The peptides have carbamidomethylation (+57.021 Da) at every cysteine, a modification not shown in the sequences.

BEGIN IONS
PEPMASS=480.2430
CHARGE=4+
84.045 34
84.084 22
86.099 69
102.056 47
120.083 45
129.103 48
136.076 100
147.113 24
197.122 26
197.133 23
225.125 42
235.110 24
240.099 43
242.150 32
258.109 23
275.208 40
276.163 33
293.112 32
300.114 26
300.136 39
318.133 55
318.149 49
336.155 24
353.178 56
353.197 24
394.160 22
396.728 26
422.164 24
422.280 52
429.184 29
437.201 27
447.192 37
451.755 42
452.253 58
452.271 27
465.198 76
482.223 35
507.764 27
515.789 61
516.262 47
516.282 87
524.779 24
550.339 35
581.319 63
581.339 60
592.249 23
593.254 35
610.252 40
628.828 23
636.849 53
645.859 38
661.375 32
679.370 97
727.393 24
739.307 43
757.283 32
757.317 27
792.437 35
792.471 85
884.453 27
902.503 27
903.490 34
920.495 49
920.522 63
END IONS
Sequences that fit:
1) FSTEYELQQLEQFKK, 99%
Mods: none
Chemical formula: C88H132N20O28
Calculated mass: 1916.9520 Da
Bonds covered: 12 of 14
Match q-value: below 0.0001
Source protein: Aminopeptidase N (ANPEP, P15144)
Protein's organism: Homo sapiens
Residues the ladder does not order: F1-S2, L7-Q8
Explained peaks:
84.045,E-H2O immonium
86.099,L/I immonium
102.056,E immonium
120.083,F immonium
129.103,y1-H2O
136.076,Y immonium
147.113,y1
235.110,b2
240.099,internal EQ-H2O
242.150,internal LQ
258.109,internal EQ
275.208,y2
293.112,internal EY
318.133,internal STE
318.149,b3-H2O
336.155,b3
394.160,internal TEY
396.728,y6++
422.280,y3
447.192,b4-H2O
451.755,y7-H2O++
452.253,y7-NH3++
465.198,b4
515.789,y8-H2O++
516.282,y8-NH3++
550.339,y4
581.339,y9++
610.252,b5-H2O
636.849,y10-H2O++
645.859,y10++
661.375,y5-H2O
679.370,y5
727.393,y11++
739.307,b6-H2O
757.317,b6
792.471,y6
902.503,y7-H2O
903.490,y7-NH3
920.522,y7

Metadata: The sample was obtained from Homo sapiens. The peptides result from digestion with trypsin. Data were collected on TripleTOF 5600.